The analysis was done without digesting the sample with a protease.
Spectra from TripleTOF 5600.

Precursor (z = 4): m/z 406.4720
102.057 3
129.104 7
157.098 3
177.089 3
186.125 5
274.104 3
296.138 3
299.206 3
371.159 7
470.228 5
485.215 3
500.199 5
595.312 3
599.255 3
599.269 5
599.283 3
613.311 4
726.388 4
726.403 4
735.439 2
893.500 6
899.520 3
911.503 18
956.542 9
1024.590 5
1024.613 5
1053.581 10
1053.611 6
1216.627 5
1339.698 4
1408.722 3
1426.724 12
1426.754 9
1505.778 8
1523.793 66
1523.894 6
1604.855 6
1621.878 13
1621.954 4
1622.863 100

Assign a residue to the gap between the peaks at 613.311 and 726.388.
Observed difference: 113.077. Matching residue: leucine or isoleucine (L/I). Residue mass: 113.084.

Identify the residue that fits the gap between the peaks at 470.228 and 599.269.
A gap of 129.041 fits glutamate (E), residue mass 129.043.

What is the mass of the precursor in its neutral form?
In daltons, 1621.859, from (m/z − 1.00728) × 4.

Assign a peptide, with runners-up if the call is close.
VPSGEEIGKIKNGHTG
P(correct): 90%

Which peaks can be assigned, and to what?
y2 177.089, int(SGE) 274.104, y3-18 296.138, int(IGK) 299.206, int(PSGE) 371.159, b5 470.228, y5 485.215, int(PSGEE) 500.199, b6 599.269, y6 613.311, y7 726.388, y9-18 893.500, y9 911.503, y10 1024.590, y13 1339.698, y14-18 1408.722, y14 1426.724, y15-18 1505.778, y15 1523.793, parent 1622.863

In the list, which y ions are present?
y2, y5, y6, y7, y9, y10, y13, y14 and y15.

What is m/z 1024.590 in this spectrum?
m/z 1024.590 is identified as y10, representing the last 10 residues (IGKIKNGHTG), charge 1+.

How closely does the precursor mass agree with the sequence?
That is an error of +10.2 ppm, since the calculated m/z is 406.4679.